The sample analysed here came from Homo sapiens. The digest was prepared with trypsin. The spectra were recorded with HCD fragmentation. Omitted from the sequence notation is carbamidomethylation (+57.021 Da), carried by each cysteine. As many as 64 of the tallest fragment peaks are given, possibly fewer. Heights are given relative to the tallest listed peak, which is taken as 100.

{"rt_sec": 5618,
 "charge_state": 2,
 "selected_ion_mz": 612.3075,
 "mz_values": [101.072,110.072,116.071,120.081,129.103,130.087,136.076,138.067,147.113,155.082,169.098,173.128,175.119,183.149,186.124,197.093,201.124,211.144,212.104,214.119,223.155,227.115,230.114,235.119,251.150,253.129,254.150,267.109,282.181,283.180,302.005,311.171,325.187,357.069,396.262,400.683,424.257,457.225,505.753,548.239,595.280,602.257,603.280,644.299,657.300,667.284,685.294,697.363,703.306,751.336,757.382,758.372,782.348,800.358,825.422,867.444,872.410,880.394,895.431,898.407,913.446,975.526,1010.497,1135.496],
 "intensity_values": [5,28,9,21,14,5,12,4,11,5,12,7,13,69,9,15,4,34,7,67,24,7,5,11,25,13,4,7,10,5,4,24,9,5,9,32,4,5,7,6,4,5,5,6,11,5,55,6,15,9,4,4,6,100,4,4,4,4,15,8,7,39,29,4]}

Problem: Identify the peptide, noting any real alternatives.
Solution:
  VNPLPTGYEHP | 99%

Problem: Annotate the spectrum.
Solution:
- y7, 800.358
- internal-PL-CO, 183.149
- b2, 214.119
- y6-H2O, 685.294
- internal-PL, 211.144
- y7++, 400.683
- y9, 1010.497
- imm. H, 110.072
- b3, 311.171
- b2-NH3, 197.093
- y6, 703.306
- y8-H2O, 895.431
- y2, 253.129
- imm. Y, 136.076
- y2-H2O, 235.119
- internal-NPL, 325.187
- a4, 396.262
- a2, 186.124
- y1, 116.071
- internal-EH, 267.109
- y8, 913.446
- y9++, 505.753
- internal-NP, 212.104
- internal-PTGYE, 548.239
- y7-H2O, 782.348
- y5, 602.257
- y8++, 457.225
- a3, 283.180
- b8-NH3, 825.422
- b4, 424.257

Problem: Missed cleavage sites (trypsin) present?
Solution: None present.

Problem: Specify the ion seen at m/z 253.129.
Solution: m/z 253.129: y2, the last 2 residues (HP), charge 1+.